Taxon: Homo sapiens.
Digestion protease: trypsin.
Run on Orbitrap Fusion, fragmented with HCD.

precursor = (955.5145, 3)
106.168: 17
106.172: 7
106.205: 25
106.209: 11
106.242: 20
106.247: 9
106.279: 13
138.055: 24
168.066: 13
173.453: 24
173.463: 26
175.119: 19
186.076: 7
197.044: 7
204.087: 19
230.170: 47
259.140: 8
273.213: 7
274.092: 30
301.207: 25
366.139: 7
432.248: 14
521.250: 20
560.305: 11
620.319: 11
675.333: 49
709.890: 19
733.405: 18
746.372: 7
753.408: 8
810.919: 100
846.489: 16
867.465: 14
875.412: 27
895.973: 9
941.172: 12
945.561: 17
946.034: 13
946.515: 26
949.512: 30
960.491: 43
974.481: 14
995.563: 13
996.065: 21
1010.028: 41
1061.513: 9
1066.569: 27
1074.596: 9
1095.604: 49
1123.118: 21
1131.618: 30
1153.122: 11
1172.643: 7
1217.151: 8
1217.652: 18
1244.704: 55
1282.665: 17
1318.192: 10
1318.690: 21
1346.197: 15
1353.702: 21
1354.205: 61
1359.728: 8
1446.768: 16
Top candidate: (tmt)-AMQDAEVSK(tmt)SDIGEVILVGGMTR, probability 99%
Modifications: a TMT 6/10/11-plex tag on the N-terminus and a TMT 6/10/11-plex tag on K9
Chemical formula: C116[13C]8H212N30[15N]2O40S2
Matched intensity: 68%
Measured neutral mass: 2863.522 Da
Stretches of unproven order: G19-T22
Matched peaks: 810.92 is b11^2+; 1244.70 is y12; 1095.60 is y19^2+; 675.33 is b4; 230.17 is tag ion; 960.49 is b14^2+; 1010.03 is b15^2+; 949.51 is precursor-H2O^3+; 1131.62 is y11; 875.41 is b6; 1066.57 is b16^2+; 301.21 is b1; 1123.12 is b17^2+; 996.07 is y17^2+ iso1; 521.25 is y5; 175.12 is y1; 709.89 is b9^2+; 733.41 is y7; 1217.65 is y21^2+ iso1; 1282.67 is y22^2+; 945.56 is y9; 846.49 is y8; 1446.77 is y14; 867.47 is b12^2+; 974.48 is b7; 432.25 is b2; 995.56 is y17^2+; 946.03 is y16^2+; 620.32 is y6; 560.31 is b3; 1153.12 is y20^2+; 1061.51 is b8; 895.97 is b13^2+; 1074.60 is y10; 753.41 is b10^2+; 1359.73 is y13; 259.14 is y2-NH3; 1217.15 is y21^2+; 746.37 is b5; 1172.64 is b18^2+; 273.21 is a1